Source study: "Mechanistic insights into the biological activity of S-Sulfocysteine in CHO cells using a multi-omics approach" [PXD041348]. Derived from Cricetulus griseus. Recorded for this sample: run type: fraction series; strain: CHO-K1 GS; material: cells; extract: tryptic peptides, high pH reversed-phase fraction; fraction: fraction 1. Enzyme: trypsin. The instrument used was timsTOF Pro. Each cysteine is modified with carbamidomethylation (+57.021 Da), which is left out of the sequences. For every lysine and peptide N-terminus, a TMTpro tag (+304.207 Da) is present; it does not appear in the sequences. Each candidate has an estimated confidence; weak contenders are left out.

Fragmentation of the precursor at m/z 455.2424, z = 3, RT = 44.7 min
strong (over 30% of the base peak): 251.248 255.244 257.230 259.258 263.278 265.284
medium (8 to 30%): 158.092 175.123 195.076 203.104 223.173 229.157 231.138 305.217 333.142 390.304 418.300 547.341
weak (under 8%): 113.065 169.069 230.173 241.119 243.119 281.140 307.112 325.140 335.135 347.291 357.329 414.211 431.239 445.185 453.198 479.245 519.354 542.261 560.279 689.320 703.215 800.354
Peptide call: LEQEEQQR
How sure: fairly confident
Elemental formula: C50[13C]7H95N15[15N]2O21
Calculated mass: 1362.7064 Da
Error: -0.8 ppm
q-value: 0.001
Measured neutral mass: 1362.705 Da
Order not shown by the fragments: Q6-R8
Interpreted peaks: 158.09 = y1-NH3, 305.22 = tag ion, 390.30 = a1, 414.21 = y3-NH3, 418.30 = b1, 431.24 = y3, 519.35 = a2, 542.26 = y4-H2O, 547.34 = b2, 560.28 = y4, 689.32 = y5, 800.35 = y6-NH3